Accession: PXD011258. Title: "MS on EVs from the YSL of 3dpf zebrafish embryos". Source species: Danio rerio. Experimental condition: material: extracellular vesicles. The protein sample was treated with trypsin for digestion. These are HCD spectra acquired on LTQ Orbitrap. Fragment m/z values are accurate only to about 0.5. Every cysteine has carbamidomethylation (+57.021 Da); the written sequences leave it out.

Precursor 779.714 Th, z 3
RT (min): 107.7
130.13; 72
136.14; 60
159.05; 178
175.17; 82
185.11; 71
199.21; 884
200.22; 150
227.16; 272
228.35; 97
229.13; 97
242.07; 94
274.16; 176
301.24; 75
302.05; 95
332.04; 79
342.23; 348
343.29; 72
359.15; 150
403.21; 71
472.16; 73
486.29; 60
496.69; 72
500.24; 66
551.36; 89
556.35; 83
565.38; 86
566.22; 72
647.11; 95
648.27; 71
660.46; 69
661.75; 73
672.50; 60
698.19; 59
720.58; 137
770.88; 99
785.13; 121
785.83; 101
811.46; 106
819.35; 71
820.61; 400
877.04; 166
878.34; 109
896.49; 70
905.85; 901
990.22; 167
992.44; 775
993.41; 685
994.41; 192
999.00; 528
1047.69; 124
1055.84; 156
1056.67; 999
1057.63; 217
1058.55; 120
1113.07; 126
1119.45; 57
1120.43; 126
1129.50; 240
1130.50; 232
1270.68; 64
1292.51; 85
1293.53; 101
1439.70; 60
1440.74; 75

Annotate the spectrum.
175.17 y1+ +R, 274.16 y2+ +V, 551.36 y4+ +YN, 992.44 y8+, 496.69 y8++, 1129.50 y9+ +H, 565.38 y9++, 1292.51 y10+ +Y, 647.11 y10++, 1439.70 y11+ +F, 720.58 y11++, 785.13 y12++ +E, 820.61 y13++ +A, 877.04 y14++ +L, 905.85 y15++ +G, 1055.84 y17++ +DW, 227.16 b2+ +LI, 342.23 b3+ +D, 878.34 y7-NH3+, 556.35 y9-H2O++, 811.46 y13-H2O++, 896.49 y15-H2O++, 199.21 a2+, 500.24 a4+, 136.14 imm Y, 159.05 imm W

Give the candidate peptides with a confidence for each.
LIDWGLAEFYHPSQEYNVR (99%)

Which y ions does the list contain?
y1, y2, y4, y8, y9, y10, y11, y12, y13, y14, y15 and y17.

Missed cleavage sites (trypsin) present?
Missed sites: 0.

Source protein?
non-specific serine/threonine protein kinase (ck2a1, A0A8M2B6B1), residues 173 to 191; the same sequence is also encoded elsewhere (other genes: 1).

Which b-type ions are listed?
b2 and b3.